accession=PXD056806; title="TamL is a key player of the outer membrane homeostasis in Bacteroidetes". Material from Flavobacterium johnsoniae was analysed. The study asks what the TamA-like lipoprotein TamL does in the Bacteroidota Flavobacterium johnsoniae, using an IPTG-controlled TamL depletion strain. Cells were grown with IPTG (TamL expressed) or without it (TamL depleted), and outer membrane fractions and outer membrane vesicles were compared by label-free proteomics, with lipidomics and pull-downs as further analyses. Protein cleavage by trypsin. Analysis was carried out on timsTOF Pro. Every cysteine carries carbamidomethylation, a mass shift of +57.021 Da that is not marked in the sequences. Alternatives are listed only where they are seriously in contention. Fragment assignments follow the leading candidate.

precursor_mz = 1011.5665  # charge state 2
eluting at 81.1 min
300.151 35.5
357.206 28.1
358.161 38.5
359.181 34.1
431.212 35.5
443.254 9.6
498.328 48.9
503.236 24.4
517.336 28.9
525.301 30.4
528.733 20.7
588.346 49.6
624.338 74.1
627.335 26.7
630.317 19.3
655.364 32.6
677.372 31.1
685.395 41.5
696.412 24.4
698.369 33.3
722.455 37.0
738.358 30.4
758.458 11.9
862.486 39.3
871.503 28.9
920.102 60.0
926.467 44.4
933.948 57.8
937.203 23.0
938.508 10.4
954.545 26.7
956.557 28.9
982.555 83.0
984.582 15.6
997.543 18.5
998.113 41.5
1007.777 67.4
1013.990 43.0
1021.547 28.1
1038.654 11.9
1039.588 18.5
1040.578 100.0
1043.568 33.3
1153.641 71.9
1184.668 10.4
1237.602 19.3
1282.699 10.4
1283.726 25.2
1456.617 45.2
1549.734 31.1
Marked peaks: y11 = 1040.58; b9 = 982.56; y6 = 588.35; b3 = 300.15; b10-H2O = 1021.55; a9 = 954.55; y8 = 758.46; y13 = 1282.70
Possible peptides:
* GIELLDVELGPQGILTGAAR (prob. 90%)
Formula: C89H152N24O29 | Residues the ladder does not order: G1-E3, L4-V7, E8-L9, G10-Q12, G13-I14, L15-R20